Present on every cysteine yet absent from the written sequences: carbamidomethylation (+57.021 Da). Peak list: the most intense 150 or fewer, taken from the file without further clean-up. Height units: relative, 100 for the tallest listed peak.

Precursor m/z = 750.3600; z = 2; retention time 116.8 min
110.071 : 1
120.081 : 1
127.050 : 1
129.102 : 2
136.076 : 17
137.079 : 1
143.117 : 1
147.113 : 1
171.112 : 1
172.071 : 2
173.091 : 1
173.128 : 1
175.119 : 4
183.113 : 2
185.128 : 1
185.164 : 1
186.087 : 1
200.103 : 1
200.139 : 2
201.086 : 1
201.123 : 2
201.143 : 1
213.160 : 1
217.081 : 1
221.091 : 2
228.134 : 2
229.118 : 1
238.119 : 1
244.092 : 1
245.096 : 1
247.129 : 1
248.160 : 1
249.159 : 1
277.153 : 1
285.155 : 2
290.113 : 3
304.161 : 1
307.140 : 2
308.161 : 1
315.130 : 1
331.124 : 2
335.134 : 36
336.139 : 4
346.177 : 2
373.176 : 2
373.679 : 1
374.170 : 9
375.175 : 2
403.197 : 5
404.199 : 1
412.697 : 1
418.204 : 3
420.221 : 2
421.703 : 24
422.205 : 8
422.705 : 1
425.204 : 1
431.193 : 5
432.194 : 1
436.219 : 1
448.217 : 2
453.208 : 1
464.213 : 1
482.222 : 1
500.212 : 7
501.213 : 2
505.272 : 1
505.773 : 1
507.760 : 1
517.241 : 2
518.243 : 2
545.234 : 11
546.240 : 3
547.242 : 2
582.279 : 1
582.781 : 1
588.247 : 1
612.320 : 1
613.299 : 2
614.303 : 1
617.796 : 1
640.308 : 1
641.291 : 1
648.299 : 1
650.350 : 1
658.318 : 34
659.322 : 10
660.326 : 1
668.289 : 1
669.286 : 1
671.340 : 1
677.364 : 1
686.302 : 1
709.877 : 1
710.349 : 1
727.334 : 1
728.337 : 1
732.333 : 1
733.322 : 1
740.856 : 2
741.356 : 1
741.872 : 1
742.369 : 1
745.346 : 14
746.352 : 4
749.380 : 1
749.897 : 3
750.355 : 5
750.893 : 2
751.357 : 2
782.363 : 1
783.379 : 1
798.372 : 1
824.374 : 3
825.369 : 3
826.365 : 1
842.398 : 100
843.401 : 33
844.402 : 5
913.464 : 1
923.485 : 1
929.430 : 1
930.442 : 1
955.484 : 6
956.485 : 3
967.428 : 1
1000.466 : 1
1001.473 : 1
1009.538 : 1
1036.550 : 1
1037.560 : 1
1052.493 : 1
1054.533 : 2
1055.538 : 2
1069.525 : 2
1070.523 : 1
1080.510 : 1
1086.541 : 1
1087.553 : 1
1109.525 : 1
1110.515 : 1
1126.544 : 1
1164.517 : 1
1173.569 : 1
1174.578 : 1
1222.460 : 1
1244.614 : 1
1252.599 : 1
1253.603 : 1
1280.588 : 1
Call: [Gln->pyro-Glu]-QVYGNLPPTENER [99%]
Mods: cyclisation to pyroglutamate on the N-terminus; Elemental formula: C65H98N18O23; Theoretical neutral mass: 1498.7052 Da; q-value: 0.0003; Measured neutral mass: 1498.705 Da
Assignments:
imm Y 136.08
imm Y isotope 137.08
internal-GN 172.07
y1 175.12
a2 183.11
internal-NL-CO 200.14
internal-NL-CO isotope 201.14
internal-YG 221.09
internal-NL 228.13
internal-EN 244.09
internal-GNL 285.16
y2 304.16
internal-YGN 335.13
internal-YGN isotope 336.14
a3 346.18
y6++ 373.18
y6++ isotope 373.68
b3 374.17
b3 isotope 375.18
a4 403.20
a4 isotope 404.20
y7-H2O++ 412.70
y3 418.20
y7++ 421.70
y7++ isotope 422.21
y7++ 2nd isotope 422.71
internal-PPTE 425.20
b4 431.19
b4 isotope 432.19
internal-YGNL 448.22
a5 517.24
a5 isotope 518.24
b5 545.23
b5 isotope 546.24
b6-H2O 640.31
b6-NH3 641.29
y5 648.30
b6 658.32
b6 isotope 659.32
b6 2nd isotope 660.33
internal-PPTENE 668.29
y6-H2O 727.33
y6-H2O isotope 728.34
y6 745.35
y6 isotope 746.35
p++ 750.36
y7-NH3 825.37
y7-NH3 isotope 826.37
y7 842.40
y7 isotope 843.40
y7 2nd isotope 844.40
y8 955.48
y8 isotope 956.49
y9-NH3 1052.49
y9 1069.53
y9 isotope 1070.52
y10-NH3 1109.53
y10 1126.54

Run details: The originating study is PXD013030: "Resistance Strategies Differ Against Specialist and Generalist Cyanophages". Conditions of this sample: organism: Synechococcus; treatment: cyanophage infection. The protease here was trypsin. Acquired on Q Exactive with HCD.